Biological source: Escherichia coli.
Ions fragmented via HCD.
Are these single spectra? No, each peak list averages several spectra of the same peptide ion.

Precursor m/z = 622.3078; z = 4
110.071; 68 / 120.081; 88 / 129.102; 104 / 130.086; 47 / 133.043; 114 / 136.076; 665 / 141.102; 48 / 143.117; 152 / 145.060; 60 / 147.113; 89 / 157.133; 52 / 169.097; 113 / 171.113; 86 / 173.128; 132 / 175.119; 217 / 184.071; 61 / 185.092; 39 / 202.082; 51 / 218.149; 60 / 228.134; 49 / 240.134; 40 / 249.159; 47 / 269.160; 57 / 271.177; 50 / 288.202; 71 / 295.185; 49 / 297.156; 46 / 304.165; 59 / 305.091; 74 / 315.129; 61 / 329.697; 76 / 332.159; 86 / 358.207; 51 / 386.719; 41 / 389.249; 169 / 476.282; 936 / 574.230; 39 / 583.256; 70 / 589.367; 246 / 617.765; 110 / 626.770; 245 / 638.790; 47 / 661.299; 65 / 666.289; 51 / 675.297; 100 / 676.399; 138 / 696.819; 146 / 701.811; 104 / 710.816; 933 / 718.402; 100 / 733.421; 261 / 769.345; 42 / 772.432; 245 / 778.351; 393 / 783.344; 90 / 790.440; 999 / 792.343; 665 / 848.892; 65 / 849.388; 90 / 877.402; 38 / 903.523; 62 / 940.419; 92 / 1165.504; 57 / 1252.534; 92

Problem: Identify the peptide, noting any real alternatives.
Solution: SGC[Carbamidomethyl]TSVIDHHASPAYIGGSLSTLR
Conf.: 99%
Could also be: none found

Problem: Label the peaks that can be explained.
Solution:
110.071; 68 immonium H / 120.081; 88 ? / 129.102; 104 ? / 130.086; 47 ? / 133.043; 114 immonium C(cam) / 136.076; 665 immonium Y / 141.102; 48 internal PA-CO / 143.117; 152 internal IG-CO / 145.060; 60 b2+ / 147.113; 89 ? / 157.133; 52 ? / 169.097; 113 internal PA / 171.113; 86 internal IG / 173.128; 132 ? / 175.119; 217 y1+ / 184.071; 61 internal GGS-H2O / 185.092; 39 internal SP / 202.082; 51 internal GGS / 218.149; 60 ? / 228.134; 49 internal IGG / 240.134; 40 ? / 249.159; 47 ? / 269.160; 57 ? / 271.177; 50 y2-NH3+ / 288.202; 71 y2+ / 295.185; 49 y5++ / 297.156; 46 ? / 304.165; 59 ? / 305.091; 74 b3+ / 315.129; 61 ? / 329.697; 76 y6-H2O++ / 332.159; 86 internal PAY / 358.207; 51 y7-H2O++ / 386.719; 41 y8-H2O++ / 389.249; 169 y3+ / 476.282; 936 y4+ / 574.230; 39 b6-H2O+ / 583.256; 70 b11++ / 589.367; 246 y5+ / 617.765; 110 b12-H2O++ / 626.770; 245 b12++ / 638.790; 47 ? / 661.299; 65 ? / 666.289; 51 b13-H2O++ / 675.297; 100 b13++ / 676.399; 138 y6+ / 696.819; 146 ? / 701.811; 104 b14-H2O++ / 710.816; 933 b14++ / 718.402; 100 ? / 733.421; 261 y7+ / 769.345; 42 ? / 772.432; 245 y8-H2O+ / 778.351; 393 ? / 783.344; 90 b15-H2O++ / 790.440; 999 y8+ / 792.343; 665 b15++ / 848.892; 65 b16++ / 849.388; 90 b16++ iso1 / 877.402; 38 b17++ / 903.523; 62 y9+ / 940.419; 92 b19-H2O++ / 1165.504; 57 b11+ / 1252.534; 92 b12+

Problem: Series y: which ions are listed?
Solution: y1, y2, y3, y4, y5, y6, y7, y8 and y9.

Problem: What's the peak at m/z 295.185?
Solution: At m/z 295.185 the ion is y5++, which denotes the last 5 residues (LSTLR), charge 2+.